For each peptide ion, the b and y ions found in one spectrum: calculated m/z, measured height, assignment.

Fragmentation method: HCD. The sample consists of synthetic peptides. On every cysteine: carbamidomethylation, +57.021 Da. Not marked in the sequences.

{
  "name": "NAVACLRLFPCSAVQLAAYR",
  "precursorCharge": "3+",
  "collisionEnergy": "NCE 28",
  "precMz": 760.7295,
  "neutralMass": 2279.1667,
  "peak_list": [[175.12, 8, "y1+"], [186.09, 25, "b2+"], [285.16, 36, "b3+"], [338.18, 4, "y2+"], [409.22, 6, "y3+"], [449.75, 6, "b8++"], [480.26, 17, "y4+"], [593.34, 15, "y5+"], [618.31, 26, "y11++"], [721.40, 26, "y6+"], [730.86, 5, "b13++"], [820.47, 18, "y7+"], [826.44, 7, "y14++"], [844.42, 5, "b15++"], [882.98, 10, "y15++"], [891.50, 9, "y8+"], [898.49, 13, "b8+"], [963.00, 26, "y16++"], [978.54, 12, "y9+"], [998.52, 100, "y17++"], [1045.56, 31, "b9+"], [1048.05, 45, "y18++"], [1235.62, 16, "y11+"]]
}

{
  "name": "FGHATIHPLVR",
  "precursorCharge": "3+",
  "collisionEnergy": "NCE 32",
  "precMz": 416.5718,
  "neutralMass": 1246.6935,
  "peak_list": [[175.12, 17, "y1+"], [205.10, 3, "b2+"], [242.67, 39, "y4++"], [274.19, 13, "y2+"], [311.20, 9, "y5++"], [314.17, 1, "b6++"], [342.16, 9, "b3+"], [367.74, 1, "y6++"], [382.70, 2, "b7++"], [387.27, 26, "y3+"], [413.19, 4, "b4+"], [418.26, 2, "y7++"], [431.22, 1, "b8++"], [453.78, 7, "y8++"], [484.32, 100, "y4+"], [514.24, 8, "b5+"], [522.31, 2, "y9++"], [550.82, 1, "y10++"], [621.38, 11, "y5+"], [627.32, 6, "b6+"], [734.47, 3, "y6+"], [764.38, 1, "b7+"], [835.51, 6, "y7+"], [906.55, 7, "y8+"]]
}

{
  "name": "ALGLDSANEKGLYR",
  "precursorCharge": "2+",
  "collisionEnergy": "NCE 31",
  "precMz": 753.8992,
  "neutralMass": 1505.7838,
  "peak_list": [[175.12, 17, "y1+"], [185.13, 35, "b2+"], [242.15, 72, "b3+"], [338.18, 13, "y2+"], [355.23, 7, "b4+"], [440.24, 3, "y7++"], [451.27, 6, "y3+"], [470.26, 10, "b5+"], [475.76, 5, "y8++"], [508.29, 36, "y4+"], [519.27, 31, "y9++"], [557.29, 3, "b6+"], [576.79, 27, "y10++"], [628.33, 2, "b7+"], [633.33, 22, "y11++"], [636.38, 27, "y5+"], [661.84, 100, "y12++"], [718.38, 26, "y13++"], [742.37, 2, "b8+"], [765.43, 15, "y6+"], [871.42, 3, "b9+"], [879.47, 33, "y7+"], [950.51, 25, "y8+"], [999.51, 2, "b10+"], [1037.54, 50, "y9+"], [1056.53, 2, "b11+"], [1152.56, 73, "y10+"], [1169.62, 3, "b12+"], [1265.65, 5, "y11+"], [1322.67, 32, "y12+"], [1332.68, 2, "b13+"]]
}

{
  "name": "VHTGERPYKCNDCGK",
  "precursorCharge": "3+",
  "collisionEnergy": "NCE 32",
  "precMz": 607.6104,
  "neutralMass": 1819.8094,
  "peak_list": [[147.11, 11, "y1+"], [237.13, 48, "b2+"], [364.16, 22, "y3+"], [649.29, 12, "y10++"], [742.32, 25, "y12++"], [792.85, 100, "y13++"], [861.38, 8, "y14++"], [1141.48, 8, "y9+"]]
}

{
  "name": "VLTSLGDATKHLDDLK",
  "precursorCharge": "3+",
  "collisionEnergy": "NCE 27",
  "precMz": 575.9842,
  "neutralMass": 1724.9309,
  "peak_list": [[147.11, 2, "y1+"], [213.16, 18, "b2+"], [260.20, 13, "y2+"], [302.17, 1, "y5++"], [314.21, 3, "b3+"], [370.70, 1, "y6++"], [375.22, 2, "y3+"], [401.24, 1, "b4+"], [434.75, 1, "y7++"], [485.27, 1, "y8++"], [490.25, 1, "y4+"], [514.32, 1, "b5+"], [520.79, 2, "y9++"], [562.31, 1, "b11++"], [578.30, 1, "y10++"], [603.33, 1, "y5+"], [606.81, 13, "y11++"], [663.36, 10, "y12++"], [676.36, 1, "b13++"], [686.37, 1, "b7+"], [706.87, 19, "y13++"], [733.88, 6, "b14++"], [740.39, 5, "y6+"], [757.40, 100, "y14++"], [757.41, 100, "b8+"], [790.42, 1, "b15++"], [813.94, 14, "y15++"], [868.49, 1, "y7+"], [969.54, 1, "y8+"], [1040.57, 1, "y9+"], [1155.60, 1, "y10+"], [1212.62, 1, "y11+"], [1325.71, 1, "y12+"]]
}

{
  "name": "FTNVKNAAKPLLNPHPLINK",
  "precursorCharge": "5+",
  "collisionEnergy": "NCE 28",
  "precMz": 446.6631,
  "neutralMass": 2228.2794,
  "peak_list": [[147.11, 22, "y1+"], [244.17, 1, "y4++"], [249.12, 21, "b2+"], [261.16, 23, "y2+"], [292.69, 81, "y5++"], [295.67, 2, "b5++"], [352.69, 2, "b6++"], [361.22, 11, "y6++"], [363.17, 16, "b3+"], [374.24, 20, "y3+"], [388.21, 2, "b7++"], [409.75, 27, "y7++"], [419.26, 66, "y11+++"], [461.95, 8, "y12+++"], [462.23, 8, "b4+"], [466.77, 6, "y8++"], [487.32, 13, "y4+"], [503.62, 4, "b14+++"], [509.31, 11, "y14+++"], [523.31, 16, "y9++"], [536.30, 5, "b10++"], [547.33, 37, "y15+++"], [549.31, 9, "b15+++"], [579.85, 12, "y10++"], [584.38, 100, "y5+"], [590.02, 17, "y16+++"], [592.84, 6, "b11++"], [619.36, 12, "b17+++"], [623.05, 20, "y17+++"], [628.38, 85, "y11++"], [649.39, 3, "b12++"], [657.05, 5, "b18+++"], [692.43, 4, "y12++"], [706.41, 9, "b13++"], [721.44, 6, "y6+"], [754.93, 3, "b14++"], [775.41, 3, "b7+"], [818.49, 17, "y7+"], [820.49, 6, "y15++"], [846.45, 4, "b8+"], [932.53, 3, "y8+"], [1045.62, 6, "y9+"]]
}

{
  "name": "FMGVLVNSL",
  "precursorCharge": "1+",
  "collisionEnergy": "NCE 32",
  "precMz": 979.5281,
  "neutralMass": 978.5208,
  "peak_list": [[219.13, 8, "y2+"], [279.12, 43, "b2+"], [333.18, 15, "y3+"], [336.14, 100, "b3+"], [435.21, 59, "b4+"], [545.33, 2, "y5+"], [548.29, 27, "b5+"], [647.36, 5, "b6+"]]
}

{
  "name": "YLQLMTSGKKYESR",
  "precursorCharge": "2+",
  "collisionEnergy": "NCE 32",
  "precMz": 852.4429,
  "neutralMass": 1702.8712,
  "peak_list": [[175.12, 12, "y1+"], [262.15, 48, "y2+"], [277.15, 38, "b2+"], [391.19, 11, "y3+"], [405.21, 100, "b3+"], [477.75, 4, "y8++"], [518.30, 22, "b4+"], [528.28, 9, "y9++"], [554.26, 19, "y4+"], [593.80, 23, "y10++"], [649.34, 6, "b5+"], [650.34, 35, "y11++"], [682.35, 23, "y5+"], [714.37, 57, "y12++"], [750.39, 3, "b6+"], [770.91, 27, "y13++"], [810.45, 9, "y6+"], [867.47, 31, "y7+"], [954.50, 54, "y8+"], [1055.55, 99, "y9+"], [1150.63, 4, "b10+"], [1186.59, 99, "y10+"], [1299.67, 59, "y11+"], [1427.73, 21, "y12+"], [1442.73, 6, "b12+"]]
}

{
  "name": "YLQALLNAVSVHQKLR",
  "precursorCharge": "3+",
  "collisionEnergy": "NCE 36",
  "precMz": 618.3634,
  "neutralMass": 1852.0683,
  "peak_list": [[175.12, 47, "y1+"], [277.15, 25, "b2+"], [288.20, 10, "y2+"], [341.21, 28, "y5++"], [405.21, 9, "b3+"], [416.30, 5, "y3+"], [434.26, 17, "y7++"], [476.25, 6, "b4+"], [483.80, 17, "y8++"], [519.31, 10, "y9++"], [544.36, 30, "y4+"], [576.34, 47, "y10++"], [632.88, 38, "y11++"], [681.42, 64, "y5+"], [689.42, 18, "y12++"], [724.94, 24, "y13++"], [780.48, 43, "y6+"], [867.52, 100, "y7+"], [966.58, 49, "y8+"], [1037.62, 38, "y9+"], [1151.66, 45, "y10+"], [1264.75, 18, "y11+"], [1377.83, 6, "y12+"]]
}

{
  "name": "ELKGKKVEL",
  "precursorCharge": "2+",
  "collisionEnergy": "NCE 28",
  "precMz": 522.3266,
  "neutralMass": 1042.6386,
  "peak_list": [[132.10, 8, "y1+"], [243.13, 72, "b2+"], [261.14, 12, "y2+"], [342.72, 1, "b6++"], [360.21, 6, "y3+"], [371.23, 3, "b3+"], [392.26, 14, "b7++"], [401.26, 83, "y7++"], [428.25, 2, "b4+"], [456.78, 100, "b8++"], [457.81, 79, "y8++"], [488.31, 16, "y4+"], [556.35, 6, "b5+"], [616.40, 7, "y5+"], [673.42, 79, "y6+"], [684.44, 11, "b6+"], [783.51, 26, "b7+"], [801.52, 51, "y7+"], [912.55, 8, "b8+"]]
}

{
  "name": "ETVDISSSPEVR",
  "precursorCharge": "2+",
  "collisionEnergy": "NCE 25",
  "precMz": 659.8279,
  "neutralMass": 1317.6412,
  "peak_list": [[175.12, 3, "y1+"], [231.10, 10, "b2+"], [274.19, 4, "y2+"], [330.17, 3, "b3+"], [403.23, 1, "y3+"], [437.74, 2, "y8++"], [445.19, 21, "b4+"], [495.25, 1, "y9++"], [500.28, 17, "y4+"], [544.78, 3, "y10++"], [558.28, 8, "b5+"], [587.31, 14, "y5+"], [595.31, 1, "y11++"], [645.31, 2, "b6+"], [674.35, 30, "y6+"], [732.34, 1, "b7+"], [761.38, 100, "y7+"], [819.37, 1, "b8+"], [874.46, 18, "y8+"], [989.49, 29, "y9+"], [1045.47, 1, "b10+"], [1088.56, 9, "y10+"], [1189.61, 1, "y11+"]]
}

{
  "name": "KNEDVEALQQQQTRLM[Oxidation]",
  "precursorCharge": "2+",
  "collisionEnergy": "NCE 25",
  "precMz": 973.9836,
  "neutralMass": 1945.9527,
  "peak_list": [[166.05, 4, "y1+"], [243.15, 11, "b2+"], [279.14, 6, "y2+"], [372.19, 15, "b3+"], [435.24, 23, "y3+"], [487.21, 64, "b4+"], [536.29, 30, "y4+"], [586.28, 41, "b5+"], [664.34, 33, "y5+"], [715.33, 52, "b6+"], [786.36, 38, "b7+"], [792.40, 44, "y6+"], [834.92, 53, "b14++"], [891.46, 100, "b15++"], [899.45, 67, "b8+"], [909.94, 31, "y15++"], [920.46, 57, "y7+"], [1027.51, 38, "b9+"], [1048.52, 87, "y8+"], [1155.56, 18, "b10+"], [1161.60, 48, "y9+"], [1232.64, 50, "y10+"], [1283.62, 14, "b11+"], [1361.68, 32, "y11+"], [1460.75, 12, "y12+"]]
}

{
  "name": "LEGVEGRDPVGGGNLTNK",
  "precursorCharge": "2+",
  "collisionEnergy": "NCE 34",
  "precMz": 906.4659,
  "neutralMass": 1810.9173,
  "peak_list": [[147.11, 24, "y1+"], [243.13, 33, "b2+"], [261.16, 68, "y2+"], [300.16, 36, "b3+"], [362.20, 53, "y3+"], [475.29, 14, "y4+"], [528.27, 4, "b5+"], [555.28, 3, "b11++"], [585.29, 3, "b6+"], [589.33, 3, "y5+"], [612.30, 9, "b13++"], [642.84, 14, "y13++"], [646.35, 9, "y6+"], [669.33, 18, "b14++"], [703.37, 13, "y7+"], [707.36, 10, "y14++"], [725.87, 8, "b15++"], [741.39, 20, "b7+"], [760.39, 37, "y8+"], [776.39, 9, "b16++"], [785.40, 35, "y16++"], [833.41, 4, "b17++"], [849.92, 9, "y17++"], [856.42, 100, "b8+"], [859.46, 5, "y9+"], [953.47, 5, "b9+"], [956.52, 45, "y10+"], [1052.54, 55, "b10+"], [1071.54, 7, "y11+"], [1109.56, 24, "b11+"], [1166.58, 13, "b12+"], [1223.60, 19, "b13+"], [1284.67, 20, "y13+"], [1337.64, 56, "b14+"], [1413.71, 12, "y14+"], [1450.73, 25, "b15+"], [1551.78, 20, "b16+"], [1569.80, 10, "y16+"], [1665.82, 9, "b17+"]]
}

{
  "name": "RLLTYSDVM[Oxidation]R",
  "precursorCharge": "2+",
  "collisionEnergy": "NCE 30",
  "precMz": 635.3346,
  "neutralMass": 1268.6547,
  "peak_list": [[175.12, 34, "y1+"], [270.19, 4, "b2+"], [383.28, 5, "b3+"], [421.22, 73, "y3+"], [474.76, 2, "b8++"], [484.32, 4, "b4+"], [623.28, 3, "y5+"], [647.39, 5, "b5+"], [734.42, 3, "b6+"], [786.35, 2, "y6+"], [849.45, 100, "b7+"], [887.39, 2, "y7+"], [948.51, 17, "b8+"], [1000.48, 3, "y8+"], [1095.55, 9, "b9+"], [1113.56, 7, "y9+"]]
}